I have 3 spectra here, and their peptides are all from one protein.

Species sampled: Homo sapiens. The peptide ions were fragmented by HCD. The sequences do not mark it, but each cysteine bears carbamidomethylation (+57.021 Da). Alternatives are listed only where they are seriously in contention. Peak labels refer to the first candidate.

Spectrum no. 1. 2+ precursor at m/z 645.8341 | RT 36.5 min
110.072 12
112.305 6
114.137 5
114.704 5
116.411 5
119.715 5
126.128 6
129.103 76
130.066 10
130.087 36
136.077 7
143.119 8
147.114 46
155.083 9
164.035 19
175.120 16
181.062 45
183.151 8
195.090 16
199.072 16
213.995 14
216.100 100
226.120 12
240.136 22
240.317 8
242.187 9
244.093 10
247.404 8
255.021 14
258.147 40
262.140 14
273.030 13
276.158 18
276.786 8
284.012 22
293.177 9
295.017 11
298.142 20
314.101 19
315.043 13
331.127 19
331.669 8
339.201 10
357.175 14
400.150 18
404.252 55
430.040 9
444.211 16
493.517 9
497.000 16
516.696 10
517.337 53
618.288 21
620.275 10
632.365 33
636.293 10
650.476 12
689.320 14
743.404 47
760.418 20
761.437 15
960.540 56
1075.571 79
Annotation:
y1 +K: 147.114
y2 +Q[Deamidated]: 276.158
y3 +K: 404.252
y4 +I: 517.337
y5 +D: 632.365
y6 +Q: 760.418
y8 +SL: 960.540
y9 +D: 1075.571
b2 +SQ: 216.100
b3 +D: 331.127
y1-H2O: 129.103
y1-NH3: 130.087
y2-H2O: 258.147
y6-NH3: 743.404
b2-NH3: 199.072
b3-NH3: 314.101
b4-H2O: 400.150
int(IK): 242.187
int(QD): 244.093
int(QDSL): 444.211
Candidates:
* SQDSLQDIKQ[Deamidated]K (99%)

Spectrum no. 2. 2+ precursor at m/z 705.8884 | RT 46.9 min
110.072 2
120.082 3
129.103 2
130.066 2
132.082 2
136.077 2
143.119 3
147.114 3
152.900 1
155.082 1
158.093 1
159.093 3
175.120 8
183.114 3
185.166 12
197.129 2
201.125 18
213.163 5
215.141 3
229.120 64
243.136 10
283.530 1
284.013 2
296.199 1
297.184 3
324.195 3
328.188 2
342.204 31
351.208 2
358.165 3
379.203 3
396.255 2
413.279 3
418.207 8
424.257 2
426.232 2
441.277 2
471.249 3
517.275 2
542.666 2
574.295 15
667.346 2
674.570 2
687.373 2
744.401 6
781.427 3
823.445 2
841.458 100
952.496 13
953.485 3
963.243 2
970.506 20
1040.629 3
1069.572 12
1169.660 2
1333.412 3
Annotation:
y1 +R: 175.120
y4 +GGE: 418.207
y5 +V: 517.275
y6 +G: 574.295
y8 +GL: 744.401
y9 +P: 841.458
y10 +E: 970.506
y11 +V: 1069.572
b2 +VE: 229.120
b3 +L: 342.204
b4 +V: 441.277
y1-NH3: 158.093
y9-H2O: 823.445
y10-H2O: 952.496
y10-NH3: 953.485
b3-H2O: 324.195
a2: 201.125
a4: 413.279
int(PG): 155.082
int(LV-CO): 185.166
int(LV): 213.163
int(EL-CO): 215.141
int(EL): 243.136
int(PGLGV): 424.257
int(ELVE): 471.249
Candidates:
* VELVEPGLGVGGER (99%)

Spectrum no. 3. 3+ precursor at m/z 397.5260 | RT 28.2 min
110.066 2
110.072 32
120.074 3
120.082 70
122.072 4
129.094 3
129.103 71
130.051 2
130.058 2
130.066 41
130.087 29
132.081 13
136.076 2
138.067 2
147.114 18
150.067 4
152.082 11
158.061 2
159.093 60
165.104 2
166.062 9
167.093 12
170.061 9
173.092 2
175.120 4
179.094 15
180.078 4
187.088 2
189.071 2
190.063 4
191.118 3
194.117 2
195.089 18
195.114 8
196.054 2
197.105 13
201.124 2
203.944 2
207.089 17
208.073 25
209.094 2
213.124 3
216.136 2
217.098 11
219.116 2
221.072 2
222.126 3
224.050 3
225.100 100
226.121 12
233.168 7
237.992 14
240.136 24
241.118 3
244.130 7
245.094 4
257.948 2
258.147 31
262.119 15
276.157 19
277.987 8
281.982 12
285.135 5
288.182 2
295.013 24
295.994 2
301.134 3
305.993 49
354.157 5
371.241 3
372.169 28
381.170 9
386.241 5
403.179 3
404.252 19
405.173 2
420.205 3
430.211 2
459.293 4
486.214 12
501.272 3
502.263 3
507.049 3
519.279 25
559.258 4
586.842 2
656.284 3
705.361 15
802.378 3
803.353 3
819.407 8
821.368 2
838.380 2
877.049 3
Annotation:
y1 +K: 147.114
y2 +E: 276.157
y3 +K: 404.252
y4 +D: 519.279
y5 +W: 705.361
y6 +N: 819.407
b2 +SH: 225.100
b3 +F: 372.169
b4 +N: 486.214
y1-H2O: 129.103
y1-NH3: 130.087
y2-H2O: 258.147
y3-H2O: 386.241
y3-NH3++: 194.117
y4-H2O: 501.272
y6-NH3: 802.378
b2-H2O: 207.089
b3-H2O: 354.157
a2: 197.105
int(DK-CO): 216.136
int(DK): 244.130
int(FN): 262.119
int(HF): 285.135
int(WDK): 430.211
int(WDKE): 559.258
immonium H: 110.072
immonium F: 120.082
immonium W: 159.093
Candidates:
* SHFNWDKEK (99%)

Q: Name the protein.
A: E3 ubiquitin-protein ligase ARIH1 (ARIH1, Q9Y4X5).

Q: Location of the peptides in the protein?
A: VELVEPGLGVGGER (45-58), SHFNWDKEK (136-144), SQDSLQDIKQK (514-524).

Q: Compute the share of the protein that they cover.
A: 34 of 557 residues (6%).